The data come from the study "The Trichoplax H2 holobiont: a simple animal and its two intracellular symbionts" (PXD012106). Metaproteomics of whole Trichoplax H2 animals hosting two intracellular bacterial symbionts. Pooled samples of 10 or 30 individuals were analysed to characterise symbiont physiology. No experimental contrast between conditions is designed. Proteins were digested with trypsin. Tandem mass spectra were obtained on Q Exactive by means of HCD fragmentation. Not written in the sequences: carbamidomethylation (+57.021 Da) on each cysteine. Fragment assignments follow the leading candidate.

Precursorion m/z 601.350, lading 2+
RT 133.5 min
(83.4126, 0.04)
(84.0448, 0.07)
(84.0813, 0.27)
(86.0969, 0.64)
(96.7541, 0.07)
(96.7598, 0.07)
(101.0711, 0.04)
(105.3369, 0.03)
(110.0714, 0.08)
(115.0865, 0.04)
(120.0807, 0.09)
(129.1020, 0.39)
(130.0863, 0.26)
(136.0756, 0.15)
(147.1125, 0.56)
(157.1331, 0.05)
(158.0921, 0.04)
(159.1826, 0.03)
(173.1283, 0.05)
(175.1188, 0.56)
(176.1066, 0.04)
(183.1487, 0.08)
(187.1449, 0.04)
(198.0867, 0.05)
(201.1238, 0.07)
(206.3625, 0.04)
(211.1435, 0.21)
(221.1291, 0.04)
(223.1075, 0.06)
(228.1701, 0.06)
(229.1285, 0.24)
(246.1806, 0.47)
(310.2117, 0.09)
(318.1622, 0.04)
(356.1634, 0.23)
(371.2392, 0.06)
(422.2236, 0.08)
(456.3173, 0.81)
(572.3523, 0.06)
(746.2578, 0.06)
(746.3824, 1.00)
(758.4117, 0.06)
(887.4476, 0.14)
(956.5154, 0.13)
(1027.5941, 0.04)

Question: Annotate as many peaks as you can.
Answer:
147.1125 → y1 +K
246.1806 → y2 +V
456.3173 → y4 +PL
371.2392 → b3 +TIR
746.3824 → b6 +YPD
422.2236 → b7(2+) +P
956.5154 → b8 +L
129.1020 → y1-H2O
130.0863 → y1-NH3
228.1701 → y2-H2O
187.1449 → a2
183.1487 → int. PL-CO
211.1435 → int. PL
310.2117 → int. PLV
84.0813 → immonium K-NH3
86.0969 → immonium L/I
136.0756 → immonium Y

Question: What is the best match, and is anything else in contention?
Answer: TIRYPDPLVK 0.98

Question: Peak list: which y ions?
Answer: y1, y2 and y4.